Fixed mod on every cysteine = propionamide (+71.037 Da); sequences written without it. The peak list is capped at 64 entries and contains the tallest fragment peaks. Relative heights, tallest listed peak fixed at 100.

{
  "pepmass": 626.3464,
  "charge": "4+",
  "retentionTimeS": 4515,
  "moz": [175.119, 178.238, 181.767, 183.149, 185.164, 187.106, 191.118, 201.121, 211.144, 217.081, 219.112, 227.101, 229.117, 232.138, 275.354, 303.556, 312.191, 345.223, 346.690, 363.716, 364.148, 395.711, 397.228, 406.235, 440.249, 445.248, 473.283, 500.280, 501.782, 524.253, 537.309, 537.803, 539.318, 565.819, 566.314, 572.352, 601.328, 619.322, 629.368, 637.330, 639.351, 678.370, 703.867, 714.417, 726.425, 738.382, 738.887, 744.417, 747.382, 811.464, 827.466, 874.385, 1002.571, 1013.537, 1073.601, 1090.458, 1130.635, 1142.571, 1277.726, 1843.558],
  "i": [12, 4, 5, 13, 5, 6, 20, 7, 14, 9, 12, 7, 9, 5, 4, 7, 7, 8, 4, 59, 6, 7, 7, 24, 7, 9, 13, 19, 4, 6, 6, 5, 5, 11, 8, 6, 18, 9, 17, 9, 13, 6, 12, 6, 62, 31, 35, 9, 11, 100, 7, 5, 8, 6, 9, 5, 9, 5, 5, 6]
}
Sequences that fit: {"TPIQVGGHVLAGFESVVPLTPVER": 0.99}
Modifications: none; Calculated monoisotopic mass: 2501.3642 Da; Bond coverage: 16 of 23; Species: Bos taurus; Measured neutral mass: 2501.356 Da
Assigned peaks: 175.119 (y1), 183.149 (int PI-CO), 187.106 (int SV), 201.121 (int VE-CO), 211.144 (int PI), 217.081 (int ES), 229.117 (int VE), 312.191 (b3), 364.148 (int FES), 395.711 (b8++), 397.228 (y7-H2O++), 406.235 (y7++), 440.249 (b4), 445.248 (b9++), 500.280 (y4), 501.782 (b10++), 537.309 (b11++), 539.318 (b5), 565.819 (b12++), 601.328 (y5), 639.351 (b13++), 678.370 (y12-NH3++), 703.867 (b14++), 714.417 (y6), 738.382 (b15-H2O++), 738.887 (b15-NH3++), 747.382 (b15++), 811.464 (y7), 1002.571 (b10), 1073.601 (b11), 1130.635 (b12)
Apparently also in the isolation window: AFTGFIVEADTPGVQIGR (3+), giving 219.112 (b2), 232.138 (y2), 345.223 (y3), 473.283 (y4), 572.352 (y5), 629.368 (y6), 637.330 (b6), 726.425 (y7), 827.466 (y8), 1013.537 (y10), 1142.571 (y11)

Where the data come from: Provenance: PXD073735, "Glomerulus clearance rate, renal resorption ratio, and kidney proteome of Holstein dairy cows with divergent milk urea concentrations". The sample derives from Bos taurus. The sample: strain: German Holstein; material: kidney cortex and medulla; medium: total mixed ration, 15% crude protein. The proteins underwent trypsin digestion. Mass spectrometer: Q Exactive HF.